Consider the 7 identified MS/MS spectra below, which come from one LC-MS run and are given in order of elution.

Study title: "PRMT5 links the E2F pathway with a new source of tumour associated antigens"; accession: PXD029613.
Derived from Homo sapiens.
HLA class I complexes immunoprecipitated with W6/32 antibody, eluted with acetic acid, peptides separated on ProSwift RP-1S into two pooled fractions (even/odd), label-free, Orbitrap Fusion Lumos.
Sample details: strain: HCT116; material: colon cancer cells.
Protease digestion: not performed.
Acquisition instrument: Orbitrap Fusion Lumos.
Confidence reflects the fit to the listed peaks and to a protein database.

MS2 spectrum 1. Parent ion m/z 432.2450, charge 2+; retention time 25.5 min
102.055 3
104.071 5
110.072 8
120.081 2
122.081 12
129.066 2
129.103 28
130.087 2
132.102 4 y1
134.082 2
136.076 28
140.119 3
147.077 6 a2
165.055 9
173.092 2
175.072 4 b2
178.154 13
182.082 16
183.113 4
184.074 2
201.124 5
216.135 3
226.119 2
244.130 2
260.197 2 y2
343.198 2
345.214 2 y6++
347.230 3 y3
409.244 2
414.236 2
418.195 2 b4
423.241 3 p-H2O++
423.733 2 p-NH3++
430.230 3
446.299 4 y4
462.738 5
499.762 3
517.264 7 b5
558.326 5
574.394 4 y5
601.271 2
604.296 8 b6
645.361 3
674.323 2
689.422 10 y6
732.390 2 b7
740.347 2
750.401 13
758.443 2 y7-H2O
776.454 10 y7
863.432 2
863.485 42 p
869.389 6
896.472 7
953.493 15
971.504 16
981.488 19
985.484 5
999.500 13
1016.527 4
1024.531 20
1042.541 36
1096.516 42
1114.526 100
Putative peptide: SSDKVSKL, probability 90%
PTMs: none
Chemical formula: C36H66N10O14
Theoretical neutral mass: 862.4760 Da
Bonds covered: 7 of 7

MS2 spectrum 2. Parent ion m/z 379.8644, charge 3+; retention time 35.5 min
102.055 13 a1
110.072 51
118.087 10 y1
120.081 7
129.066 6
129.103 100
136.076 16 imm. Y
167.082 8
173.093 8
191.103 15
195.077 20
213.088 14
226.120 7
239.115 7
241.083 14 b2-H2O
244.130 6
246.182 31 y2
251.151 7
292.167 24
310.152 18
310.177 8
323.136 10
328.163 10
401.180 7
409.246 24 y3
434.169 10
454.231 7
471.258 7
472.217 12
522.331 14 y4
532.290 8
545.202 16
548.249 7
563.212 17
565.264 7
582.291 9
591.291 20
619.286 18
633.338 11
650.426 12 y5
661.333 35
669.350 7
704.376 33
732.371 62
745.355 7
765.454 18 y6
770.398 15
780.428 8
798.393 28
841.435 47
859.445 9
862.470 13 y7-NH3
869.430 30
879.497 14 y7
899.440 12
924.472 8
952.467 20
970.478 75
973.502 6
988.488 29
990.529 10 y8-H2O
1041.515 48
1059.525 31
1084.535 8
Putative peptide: EENDKLYKV, probability 99%
PTMs: none
Chemical formula: C50H80N12O18
Theoretical neutral mass: 1136.5714 Da
Bonds covered: 7 of 8

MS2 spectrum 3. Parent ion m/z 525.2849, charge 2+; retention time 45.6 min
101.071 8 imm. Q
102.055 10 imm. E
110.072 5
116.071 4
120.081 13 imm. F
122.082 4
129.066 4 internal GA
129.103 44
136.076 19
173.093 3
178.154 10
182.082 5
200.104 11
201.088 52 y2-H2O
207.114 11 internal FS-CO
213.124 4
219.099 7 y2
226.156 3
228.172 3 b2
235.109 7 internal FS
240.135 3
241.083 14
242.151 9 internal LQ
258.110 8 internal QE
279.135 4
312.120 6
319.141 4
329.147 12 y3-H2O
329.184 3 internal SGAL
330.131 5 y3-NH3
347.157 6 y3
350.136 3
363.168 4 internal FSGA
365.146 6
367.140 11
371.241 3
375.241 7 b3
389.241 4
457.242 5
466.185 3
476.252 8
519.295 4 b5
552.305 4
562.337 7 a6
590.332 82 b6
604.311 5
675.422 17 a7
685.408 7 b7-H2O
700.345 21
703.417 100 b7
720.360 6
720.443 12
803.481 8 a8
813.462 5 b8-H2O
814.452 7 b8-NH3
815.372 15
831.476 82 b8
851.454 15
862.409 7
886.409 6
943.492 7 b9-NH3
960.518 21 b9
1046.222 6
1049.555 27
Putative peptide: KVFSGALQEA, probability 99%
PTMs: none
Chemical formula: C47H76N12O15
Theoretical neutral mass: 1048.5553 Da
Bonds covered: 7 of 9

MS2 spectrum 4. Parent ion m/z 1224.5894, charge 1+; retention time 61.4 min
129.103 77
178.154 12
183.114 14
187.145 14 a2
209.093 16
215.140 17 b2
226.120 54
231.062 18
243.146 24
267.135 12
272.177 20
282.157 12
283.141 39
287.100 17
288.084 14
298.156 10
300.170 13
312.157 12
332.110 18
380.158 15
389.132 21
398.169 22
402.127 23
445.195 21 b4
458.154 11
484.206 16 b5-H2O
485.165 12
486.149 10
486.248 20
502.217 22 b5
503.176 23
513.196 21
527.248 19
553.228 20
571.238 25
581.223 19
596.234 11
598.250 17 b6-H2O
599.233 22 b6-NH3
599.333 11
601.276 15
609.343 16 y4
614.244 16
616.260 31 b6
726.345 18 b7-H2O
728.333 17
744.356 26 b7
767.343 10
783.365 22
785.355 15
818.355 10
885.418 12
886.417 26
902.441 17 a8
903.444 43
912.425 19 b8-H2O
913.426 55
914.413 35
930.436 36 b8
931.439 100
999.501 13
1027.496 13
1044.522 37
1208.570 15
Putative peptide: LTDDGNKWLY, probability 99%
PTMs: none
Chemical formula: C56H81N13O18
Theoretical neutral mass: 1223.5823 Da
Bonds covered: 6 of 9

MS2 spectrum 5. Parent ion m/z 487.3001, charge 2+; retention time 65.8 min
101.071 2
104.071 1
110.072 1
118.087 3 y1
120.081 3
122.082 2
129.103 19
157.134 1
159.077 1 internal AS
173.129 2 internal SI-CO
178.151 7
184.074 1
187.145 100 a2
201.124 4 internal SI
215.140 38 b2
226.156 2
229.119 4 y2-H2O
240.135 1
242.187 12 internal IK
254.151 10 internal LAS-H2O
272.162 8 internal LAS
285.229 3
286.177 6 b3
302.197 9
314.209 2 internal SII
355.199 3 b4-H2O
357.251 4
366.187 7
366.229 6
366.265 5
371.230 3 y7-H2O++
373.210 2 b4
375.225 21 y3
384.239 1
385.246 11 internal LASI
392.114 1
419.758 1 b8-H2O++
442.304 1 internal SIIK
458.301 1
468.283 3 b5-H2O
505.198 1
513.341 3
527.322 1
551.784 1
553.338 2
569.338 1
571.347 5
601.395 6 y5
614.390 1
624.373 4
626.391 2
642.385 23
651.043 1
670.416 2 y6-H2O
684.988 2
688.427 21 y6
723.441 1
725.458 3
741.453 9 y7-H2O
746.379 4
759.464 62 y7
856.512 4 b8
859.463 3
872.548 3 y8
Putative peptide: TLASIIKEV, probability 99%
PTMs: none
Chemical formula: C44H80N10O14
Theoretical neutral mass: 972.5855 Da
Bonds covered: 6 of 8

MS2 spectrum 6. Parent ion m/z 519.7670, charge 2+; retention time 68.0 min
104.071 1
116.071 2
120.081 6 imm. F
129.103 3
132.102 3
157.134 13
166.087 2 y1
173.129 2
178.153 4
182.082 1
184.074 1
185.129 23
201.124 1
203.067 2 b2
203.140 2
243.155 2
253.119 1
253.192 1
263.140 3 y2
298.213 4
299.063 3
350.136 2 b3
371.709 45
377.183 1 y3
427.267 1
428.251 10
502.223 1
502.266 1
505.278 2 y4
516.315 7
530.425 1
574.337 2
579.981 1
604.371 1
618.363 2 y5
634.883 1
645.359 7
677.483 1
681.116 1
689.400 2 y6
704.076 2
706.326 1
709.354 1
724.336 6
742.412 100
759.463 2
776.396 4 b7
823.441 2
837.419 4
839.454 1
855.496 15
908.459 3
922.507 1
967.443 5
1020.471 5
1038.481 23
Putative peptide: SDFALKNPF, probability 90%
PTMs: none
Chemical formula: C49H71N11O14
Theoretical neutral mass: 1037.5182 Da
Bonds covered: 7 of 8
Probable second peptide in the scan: ALLPELREV/2 at m/z 520.31, with b2 185.129, b3 298.213, y4 516.315, y5 645.359, y6 742.412, y7 855.496

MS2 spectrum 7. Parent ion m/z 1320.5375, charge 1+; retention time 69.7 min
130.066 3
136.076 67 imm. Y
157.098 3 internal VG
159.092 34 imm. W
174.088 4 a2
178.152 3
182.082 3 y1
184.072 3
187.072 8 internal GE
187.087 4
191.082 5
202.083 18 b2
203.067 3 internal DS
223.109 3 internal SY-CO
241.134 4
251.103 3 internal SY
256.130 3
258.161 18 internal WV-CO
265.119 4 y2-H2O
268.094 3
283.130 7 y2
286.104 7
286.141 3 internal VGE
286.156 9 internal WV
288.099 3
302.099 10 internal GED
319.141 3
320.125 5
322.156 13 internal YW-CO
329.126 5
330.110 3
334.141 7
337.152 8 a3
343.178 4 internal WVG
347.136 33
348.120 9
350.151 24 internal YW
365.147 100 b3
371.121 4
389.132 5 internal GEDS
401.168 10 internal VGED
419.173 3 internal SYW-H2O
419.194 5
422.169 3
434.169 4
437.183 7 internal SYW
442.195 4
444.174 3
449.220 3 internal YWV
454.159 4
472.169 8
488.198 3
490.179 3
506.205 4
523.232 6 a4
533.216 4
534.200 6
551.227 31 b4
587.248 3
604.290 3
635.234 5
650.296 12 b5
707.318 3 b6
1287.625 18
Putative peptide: NSYWVGEDSTY, probability 99%
PTMs: none
Chemical formula: C59H77N13O22
Theoretical neutral mass: 1319.5306 Da
Bonds covered: 7 of 10